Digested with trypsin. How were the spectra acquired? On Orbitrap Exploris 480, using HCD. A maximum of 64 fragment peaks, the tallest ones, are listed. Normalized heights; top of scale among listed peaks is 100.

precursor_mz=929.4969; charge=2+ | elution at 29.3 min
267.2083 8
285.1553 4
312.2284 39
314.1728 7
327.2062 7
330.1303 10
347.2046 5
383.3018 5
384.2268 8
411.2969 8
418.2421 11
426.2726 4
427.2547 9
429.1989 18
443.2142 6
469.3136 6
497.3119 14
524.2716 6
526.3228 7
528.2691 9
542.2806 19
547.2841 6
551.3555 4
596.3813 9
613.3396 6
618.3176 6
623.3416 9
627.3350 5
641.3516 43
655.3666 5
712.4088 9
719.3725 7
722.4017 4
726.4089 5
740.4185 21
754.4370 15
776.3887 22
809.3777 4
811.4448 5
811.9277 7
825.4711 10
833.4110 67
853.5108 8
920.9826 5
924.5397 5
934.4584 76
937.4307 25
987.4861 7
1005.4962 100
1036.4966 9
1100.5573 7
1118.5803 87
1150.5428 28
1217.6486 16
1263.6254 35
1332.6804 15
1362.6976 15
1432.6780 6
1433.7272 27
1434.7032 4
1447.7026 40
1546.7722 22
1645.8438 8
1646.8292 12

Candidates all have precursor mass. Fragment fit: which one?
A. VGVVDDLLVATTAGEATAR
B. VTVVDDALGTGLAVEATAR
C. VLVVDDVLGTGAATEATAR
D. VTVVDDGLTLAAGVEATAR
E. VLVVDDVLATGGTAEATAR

E, peptide VLVVDDVLATGGTAEATAR. b and y ions matched in the spectrum: 6 for A, 3 for B, 17 for C, 3 for D and 22 for E.

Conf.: firm, 99%
Peak assignments: 312.23: b3, 314.17: internal VVD, 330.13: internal VDD, 347.20: y3, 383.30: a4, 411.30: b4, 418.24: y4, 427.25: internal LVVD, 429.20: internal VVDD, 443.21: internal DDVL, 526.32: b5, 547.28: y5, 618.32: y6, 623.34: b6-H2O, 641.35: b6, 719.37: y7, 722.40: b7-H2O, 740.42: b7, 776.39: y8, 833.41: y9, 853.51: b8, 920.98: precursor-NH3++, 924.54: b9, 934.46: y10, 987.49: y11-H2O, 1005.50: y11, 1118.58: y12, 1217.65: y13, 1332.68: y14, 1447.70: y15, 1546.77: y16, 1645.84: y17
Likely interfering peptide: LVGGVAVINVGAATETEMK [z=2] - 426.27: b5, 497.31: b6, 596.38: b7, 937.43: y9, 1036.50: y10, 1150.54: y11, 1263.63: y12, 1362.70: y13, 1433.73: y14